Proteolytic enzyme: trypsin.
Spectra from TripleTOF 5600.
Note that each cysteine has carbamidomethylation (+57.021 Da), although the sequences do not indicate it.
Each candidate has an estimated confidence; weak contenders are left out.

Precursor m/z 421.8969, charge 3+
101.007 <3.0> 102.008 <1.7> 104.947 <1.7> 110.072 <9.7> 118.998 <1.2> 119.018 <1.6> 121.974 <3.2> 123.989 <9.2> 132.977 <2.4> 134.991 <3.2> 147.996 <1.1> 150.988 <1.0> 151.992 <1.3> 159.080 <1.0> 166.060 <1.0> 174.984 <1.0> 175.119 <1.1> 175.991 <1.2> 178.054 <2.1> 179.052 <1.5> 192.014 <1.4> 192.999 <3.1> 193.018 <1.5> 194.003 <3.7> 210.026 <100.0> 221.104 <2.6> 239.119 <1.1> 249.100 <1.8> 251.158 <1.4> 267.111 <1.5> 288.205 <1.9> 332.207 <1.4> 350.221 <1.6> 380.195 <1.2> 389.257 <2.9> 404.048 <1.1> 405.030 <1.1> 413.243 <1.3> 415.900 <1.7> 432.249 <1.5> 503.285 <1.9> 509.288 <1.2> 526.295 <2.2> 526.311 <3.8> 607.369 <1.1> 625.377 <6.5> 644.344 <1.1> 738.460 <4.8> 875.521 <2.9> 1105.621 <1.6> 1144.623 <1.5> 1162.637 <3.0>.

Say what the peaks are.
175.119 is y1 +R, 288.205 is y2 +L, 389.257 is y3 +T, 526.311 is y4 +H, 625.377 is y5 +V, 738.460 is y6 +L, 875.521 is y7 +H, 1105.621 is y9 +TE, 1162.637 is y10 +G, 159.080 is b2 +TG, 509.288 is y4-NH3, 607.369 is y5-H2O, 1144.623 is y10-H2O, 415.900 is prec-H2O+++, 350.221 is internal-HLV, 380.195 is internal-EHL, 110.072 is immonium H

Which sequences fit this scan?
* TGTEHLVHTLR, 99%

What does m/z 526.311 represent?
The peak at m/z 526.311 is assigned to y4, which represents the last 4 residues (HTLR), charge 1+.

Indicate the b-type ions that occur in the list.
b2.